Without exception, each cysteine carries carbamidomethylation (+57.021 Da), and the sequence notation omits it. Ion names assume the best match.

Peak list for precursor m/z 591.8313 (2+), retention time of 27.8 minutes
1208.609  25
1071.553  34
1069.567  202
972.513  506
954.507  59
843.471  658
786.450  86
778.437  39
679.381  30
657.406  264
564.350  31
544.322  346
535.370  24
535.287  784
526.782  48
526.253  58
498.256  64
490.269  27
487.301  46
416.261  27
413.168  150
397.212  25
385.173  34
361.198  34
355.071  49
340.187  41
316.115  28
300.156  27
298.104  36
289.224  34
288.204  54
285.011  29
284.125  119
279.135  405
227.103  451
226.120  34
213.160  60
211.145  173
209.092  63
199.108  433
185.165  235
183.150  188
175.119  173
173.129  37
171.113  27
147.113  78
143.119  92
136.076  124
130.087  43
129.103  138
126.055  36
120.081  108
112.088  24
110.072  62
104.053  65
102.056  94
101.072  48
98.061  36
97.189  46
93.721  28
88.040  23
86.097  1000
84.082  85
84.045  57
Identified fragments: 84.045 = E-H2O immonium | 86.097 = L/I immonium | 101.072 = Q immonium | 102.056 = E immonium | 112.088 = R-NH3 immonium | 143.119 = int. LG-CO | 171.113 = int. LG | 175.119 = y1 | 183.150 = a2 | 199.108 = int. PE-CO | 209.092 = int. PE-H2O | 211.145 = b2 | 227.103 = int. PE | 284.125 = int. PEG | 288.204 = y2 | 298.104 = int. EGE-H2O | 300.156 = int. GEL | 316.115 = int. EGE | 340.187 = b3 | 397.212 = b4 | 413.168 = int. PEGE | 416.261 = y3 | 487.301 = y4 | 498.256 = a5 | 526.253 = b5 | 535.287 = y10^2+ | 544.322 = y5 | 657.406 = y6 | 786.450 = y7 | 843.471 = y8 | 954.507 = y9-H2O | 972.513 = y9 | 1069.567 = y10
Peptide candidates:
#1 IPEGELGAQLR [0.99]
Modified residues: none | Intensity explained: 75% | Measured neutral mass: 1181.648 Da | Residues the ladder does not order: none

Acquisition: Enzymatic digestion was performed using trypsin. Spectra from Q Exactive HF.